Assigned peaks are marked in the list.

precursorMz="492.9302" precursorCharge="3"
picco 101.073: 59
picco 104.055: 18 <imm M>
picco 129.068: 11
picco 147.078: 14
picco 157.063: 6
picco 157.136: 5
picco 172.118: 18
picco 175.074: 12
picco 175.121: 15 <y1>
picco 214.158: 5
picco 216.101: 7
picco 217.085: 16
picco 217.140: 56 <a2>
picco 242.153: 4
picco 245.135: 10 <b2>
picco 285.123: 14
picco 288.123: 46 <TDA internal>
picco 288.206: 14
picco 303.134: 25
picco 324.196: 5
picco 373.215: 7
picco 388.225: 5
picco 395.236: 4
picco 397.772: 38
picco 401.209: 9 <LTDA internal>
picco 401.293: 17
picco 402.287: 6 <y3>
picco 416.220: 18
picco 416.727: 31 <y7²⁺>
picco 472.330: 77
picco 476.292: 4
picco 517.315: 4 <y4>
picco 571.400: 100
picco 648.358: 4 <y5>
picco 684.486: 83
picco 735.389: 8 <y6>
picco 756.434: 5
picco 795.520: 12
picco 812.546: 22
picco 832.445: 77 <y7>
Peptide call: MLTDAIPSMDKVR (near certain)
PTMs: none
Precursor mass error: +14.3 ppm
Intensity explained: 32%
Cleavages seen: 7 of 12
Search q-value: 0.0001
Probably mixed in: SSQLVAIIR (2+, m/z 493.81): 175.074 is b2, 288.206 is y2, 303.134 is b3, 401.293 is y3, 416.220 is b4, 472.330 is y4, 571.400 is y5, 684.486 is y6, 812.546 is y7

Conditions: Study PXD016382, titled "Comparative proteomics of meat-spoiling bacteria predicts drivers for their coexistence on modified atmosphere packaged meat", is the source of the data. Sample details: material: bacterial cells; medium: meat simulation medium; time: exponential growth phase. The enzyme used for digestion was trypsin. The spectra come from Q Exactive HF-X, and fragmentation was by HCD.